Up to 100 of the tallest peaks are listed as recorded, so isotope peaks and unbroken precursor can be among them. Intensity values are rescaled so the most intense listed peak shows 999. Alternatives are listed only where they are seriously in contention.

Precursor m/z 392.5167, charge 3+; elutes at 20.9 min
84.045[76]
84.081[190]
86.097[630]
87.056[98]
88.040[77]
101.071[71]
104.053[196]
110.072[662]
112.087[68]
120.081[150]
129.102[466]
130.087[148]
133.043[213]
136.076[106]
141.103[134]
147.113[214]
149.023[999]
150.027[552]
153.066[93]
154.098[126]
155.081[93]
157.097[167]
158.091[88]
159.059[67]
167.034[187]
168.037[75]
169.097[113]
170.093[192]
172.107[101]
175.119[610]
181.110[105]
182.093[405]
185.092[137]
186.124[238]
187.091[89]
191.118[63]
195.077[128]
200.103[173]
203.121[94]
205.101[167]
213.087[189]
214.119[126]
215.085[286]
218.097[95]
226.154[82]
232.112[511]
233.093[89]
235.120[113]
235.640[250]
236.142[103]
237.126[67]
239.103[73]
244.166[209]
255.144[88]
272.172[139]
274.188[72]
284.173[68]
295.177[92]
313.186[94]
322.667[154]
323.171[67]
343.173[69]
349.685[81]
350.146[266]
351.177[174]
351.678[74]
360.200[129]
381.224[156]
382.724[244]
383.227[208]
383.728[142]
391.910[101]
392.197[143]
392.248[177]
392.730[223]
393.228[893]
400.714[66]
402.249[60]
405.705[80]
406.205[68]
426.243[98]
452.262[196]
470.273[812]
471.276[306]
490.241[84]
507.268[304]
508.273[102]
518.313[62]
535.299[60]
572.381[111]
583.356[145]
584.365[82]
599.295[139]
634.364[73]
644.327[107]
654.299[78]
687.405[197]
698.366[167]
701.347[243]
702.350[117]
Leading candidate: NMTMVM(ox)APHK
Certainty: 0.90
PTMs: oxidation on M6; Mass error: -1.2 ppm; Cleavages seen: 6 of 9; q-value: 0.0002; Protein match: Translation initiation factor IF-3 (infC, Q0RF98); Residues: 124-133; Residues whose order the peaks leave open: N1-M4
What each peak is: 147.113 y1, 284.173 y2, 381.224 y3, 191.118 y3^2+, 452.262 y4, 599.295 y5, 698.366 y6, 349.685 y6^2+, 129.102 y1-18, 130.087 y1-17, 535.299 y5-64, 634.364 y6-64, 87.056 a1, 218.097 a2, 84.081 imm(K-17), 104.053 imm(M), 110.072 imm(H)

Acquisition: The biological material was derived from Frankia alni ACN14a. Sample conditions: strain: ACN14a. The protein sample was treated with trypsin for digestion. Spectra from Q Exactive.